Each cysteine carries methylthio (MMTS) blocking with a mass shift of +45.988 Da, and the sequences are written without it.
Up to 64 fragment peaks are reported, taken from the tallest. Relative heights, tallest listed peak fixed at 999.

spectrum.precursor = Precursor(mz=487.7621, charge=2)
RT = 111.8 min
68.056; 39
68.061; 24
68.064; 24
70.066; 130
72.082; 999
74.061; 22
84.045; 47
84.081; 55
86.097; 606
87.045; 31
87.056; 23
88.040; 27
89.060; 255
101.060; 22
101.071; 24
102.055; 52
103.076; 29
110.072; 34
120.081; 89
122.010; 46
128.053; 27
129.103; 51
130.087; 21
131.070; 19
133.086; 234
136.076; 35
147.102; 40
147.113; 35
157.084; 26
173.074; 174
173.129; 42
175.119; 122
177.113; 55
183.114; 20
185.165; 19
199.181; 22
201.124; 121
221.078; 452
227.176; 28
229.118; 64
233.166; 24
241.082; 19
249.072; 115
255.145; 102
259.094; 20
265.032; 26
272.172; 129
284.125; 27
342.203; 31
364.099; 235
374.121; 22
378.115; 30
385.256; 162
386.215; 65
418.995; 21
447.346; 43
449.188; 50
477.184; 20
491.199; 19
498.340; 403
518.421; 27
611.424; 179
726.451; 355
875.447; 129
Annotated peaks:
175.119: y1
272.172: y2
385.256: y3
498.340: y4
611.424: y5
726.451: y6
875.447: y7
249.072: b2
364.099: b3
477.184: b4
255.145: y2-NH3
221.078: a2
449.188: a4
199.181: internal-II-CO
201.124: internal-DI-CO
227.176: internal-II
229.118: internal-DI
265.032: internal-CD
342.203: internal-DII
378.115: internal-CDI
491.199: internal-CDII
70.066: immonium P
72.082: immonium V
86.097: immonium L/I
88.040: immonium D
Putative IDs:
  VCDIILPR (0.99)
Modified residues: only the fixed ones | Calculated mass: 973.5089 Da | Precursor mass error: +0.8 ppm | Cleavages seen: 7 of 7 | Source protein: Pre-mRNA-splicing factor 38A (PRPF38A, Q8NAV1) | Residues: 157-164 | Neutral mass: 973.510 Da

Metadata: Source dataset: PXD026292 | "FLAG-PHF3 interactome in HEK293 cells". The analysed material came from Homo sapiens. The study identifies PHF3 as a reader of the phosphorylated RNA polymerase II C-terminal domain and a regulator of transcription and mRNA stability. This dataset maps the PHF3 interactome: FLAG-tagged PHF3 was transiently expressed in HEK293T cells and immunoprecipitated with anti-FLAG beads, with empty-vector immunoprecipitations as controls, across several independent experiments. Sample conditions: strain: HEK293T; material: cells (anti-FLAG immunoprecipitate); time: 48 h after transfection. Digested with trypsin. The fragmentation method was HCD, and the measurements were made on Q Exactive.